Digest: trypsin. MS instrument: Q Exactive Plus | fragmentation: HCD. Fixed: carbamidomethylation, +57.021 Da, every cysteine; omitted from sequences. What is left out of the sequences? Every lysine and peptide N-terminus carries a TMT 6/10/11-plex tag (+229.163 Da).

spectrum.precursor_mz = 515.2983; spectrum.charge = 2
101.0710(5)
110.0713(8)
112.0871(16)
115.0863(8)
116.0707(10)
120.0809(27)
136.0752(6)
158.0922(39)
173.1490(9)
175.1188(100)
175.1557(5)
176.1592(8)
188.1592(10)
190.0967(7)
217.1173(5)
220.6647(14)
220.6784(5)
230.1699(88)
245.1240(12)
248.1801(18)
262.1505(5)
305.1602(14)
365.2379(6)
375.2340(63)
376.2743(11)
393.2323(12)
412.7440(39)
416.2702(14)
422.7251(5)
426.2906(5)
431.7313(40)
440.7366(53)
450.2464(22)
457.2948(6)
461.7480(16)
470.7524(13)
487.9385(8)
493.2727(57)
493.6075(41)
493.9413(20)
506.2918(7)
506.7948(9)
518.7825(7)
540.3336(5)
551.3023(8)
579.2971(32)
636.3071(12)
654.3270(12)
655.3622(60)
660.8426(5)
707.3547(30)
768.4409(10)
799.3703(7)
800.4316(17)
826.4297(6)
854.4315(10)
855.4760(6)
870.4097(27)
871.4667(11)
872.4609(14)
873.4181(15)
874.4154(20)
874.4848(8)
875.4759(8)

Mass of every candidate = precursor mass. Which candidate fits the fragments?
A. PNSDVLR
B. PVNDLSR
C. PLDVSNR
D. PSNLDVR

B, PVNDLSR.

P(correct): 0.95
What each peak is:
m/z 112.09: imm R-NH3
m/z 158.09: y1-NH3
m/z 175.12: y1
m/z 230.17: tag ion
m/z 245.12: y2-NH3
m/z 262.15: y2
m/z 375.23: y3
m/z 426.29: b2
m/z 506.29: prec-H2O^2
m/z 540.33: b3
m/z 655.36: b4
m/z 768.44: b5
m/z 855.48: b6